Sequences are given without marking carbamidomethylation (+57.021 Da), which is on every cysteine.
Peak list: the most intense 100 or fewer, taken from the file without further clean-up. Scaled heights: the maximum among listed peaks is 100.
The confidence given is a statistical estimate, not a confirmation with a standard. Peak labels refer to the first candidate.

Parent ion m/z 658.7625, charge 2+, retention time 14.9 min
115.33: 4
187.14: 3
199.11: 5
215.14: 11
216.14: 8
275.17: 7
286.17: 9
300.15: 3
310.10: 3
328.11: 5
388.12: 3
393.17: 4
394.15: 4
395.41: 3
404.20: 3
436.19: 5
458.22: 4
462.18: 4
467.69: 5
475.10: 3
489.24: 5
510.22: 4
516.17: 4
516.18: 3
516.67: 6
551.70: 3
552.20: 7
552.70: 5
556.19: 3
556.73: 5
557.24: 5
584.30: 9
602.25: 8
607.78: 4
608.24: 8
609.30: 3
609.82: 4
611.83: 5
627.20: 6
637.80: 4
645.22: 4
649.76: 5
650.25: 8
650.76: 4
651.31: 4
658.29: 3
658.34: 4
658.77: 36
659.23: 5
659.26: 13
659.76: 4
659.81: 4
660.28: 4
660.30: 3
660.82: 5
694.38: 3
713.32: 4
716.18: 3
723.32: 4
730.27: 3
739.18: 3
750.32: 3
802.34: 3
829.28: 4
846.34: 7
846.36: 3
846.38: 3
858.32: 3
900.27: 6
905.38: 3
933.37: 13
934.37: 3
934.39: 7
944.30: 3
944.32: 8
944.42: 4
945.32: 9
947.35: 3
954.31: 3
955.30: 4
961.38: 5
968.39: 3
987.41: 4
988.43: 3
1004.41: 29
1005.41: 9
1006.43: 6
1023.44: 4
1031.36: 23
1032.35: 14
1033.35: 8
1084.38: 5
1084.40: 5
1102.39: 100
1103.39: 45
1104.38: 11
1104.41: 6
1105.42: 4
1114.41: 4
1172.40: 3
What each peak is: 275.17 = y3, 829.28 = y7, 944.32 = y8, 1031.36 = y9, 516.18 = y9²⁺, 1102.39 = y10, 551.70 = y10²⁺, 608.24 = y11²⁺, 215.14 = b2, 286.17 = b3, 846.34 = y8-H3PO4, 933.37 = y9-H3PO4, 1004.41 = y10-H3PO4, 1084.38 = y10-H2O, 187.14 = a2, 649.76 = prec-H2O²⁺, 650.25 = prec-NH3²⁺, 658.77 = prec²⁺, 650.76 = prec-NH3²⁺+i, 659.26 = prec²⁺+i, 659.76 = prec²⁺+2i, 934.37 = y9-H3PO4+i, 945.32 = y8+i, 1103.39 = y10+i
Leading candidate: TIASDS(+79.97)EEEAGK [high, 99%]
PTMs: phosphorylation on S6 | Elemental formula: C49H82N13O27P | Monoisotopic mass: 1315.5181 Da | Explained intensity: 51% | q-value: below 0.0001 | Source protein: Protein IWS1 homolog (IWS1, Q96ST2) | Species: Homo sapiens | Precursor neutral mass: 1315.510 Da

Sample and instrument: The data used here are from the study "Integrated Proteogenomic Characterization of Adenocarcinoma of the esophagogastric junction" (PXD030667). The sample was sourced from Homo sapiens. Digestion protease: trypsin. Acquired on autoflex.